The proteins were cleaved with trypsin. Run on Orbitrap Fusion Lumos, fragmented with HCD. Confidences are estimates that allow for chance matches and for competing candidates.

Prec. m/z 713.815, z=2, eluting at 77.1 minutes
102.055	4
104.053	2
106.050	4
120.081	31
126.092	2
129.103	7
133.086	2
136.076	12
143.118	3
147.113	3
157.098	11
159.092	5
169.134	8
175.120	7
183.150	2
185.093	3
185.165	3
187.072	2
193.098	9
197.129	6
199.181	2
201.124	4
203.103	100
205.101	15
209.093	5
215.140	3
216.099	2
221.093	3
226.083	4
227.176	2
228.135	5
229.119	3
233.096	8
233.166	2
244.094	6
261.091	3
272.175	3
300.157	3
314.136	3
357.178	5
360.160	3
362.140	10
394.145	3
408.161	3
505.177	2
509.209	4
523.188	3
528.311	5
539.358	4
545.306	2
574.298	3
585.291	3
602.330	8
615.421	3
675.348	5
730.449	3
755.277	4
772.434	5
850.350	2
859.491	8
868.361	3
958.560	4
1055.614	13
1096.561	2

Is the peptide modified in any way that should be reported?
None to report.

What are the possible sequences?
{"TMEFMDLLNEPS": "99%"}

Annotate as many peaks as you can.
[(102.055, "Imm-E"), (104.053, "Imm-M"), (106.050, "y1"), (120.081, "Imm-F"), (185.093, "y2-H2O"), (199.181, "LL-CO internal"), (201.124, "DL-CO internal"), (203.103, "y2"), (205.101, "a2"), (216.099, "NE-CO internal"), (226.083, "NE-H2O internal"), (227.176, "LL internal"), (228.135, "LN internal"), (229.119, "DL internal"), (233.096, "b2"), (244.094, "NE internal"), (261.091, "ME internal"), (314.136, "y3-H2O"), (357.178, "LNE internal"), (360.160, "MDL internal"), (362.140, "b3"), (394.145, "FMD internal"), (408.161, "MEF internal"), (509.209, "b4"), (523.188, "EFMD internal"), (755.277, "b6"), (850.350, "b7-H2O"), (868.361, "b7")]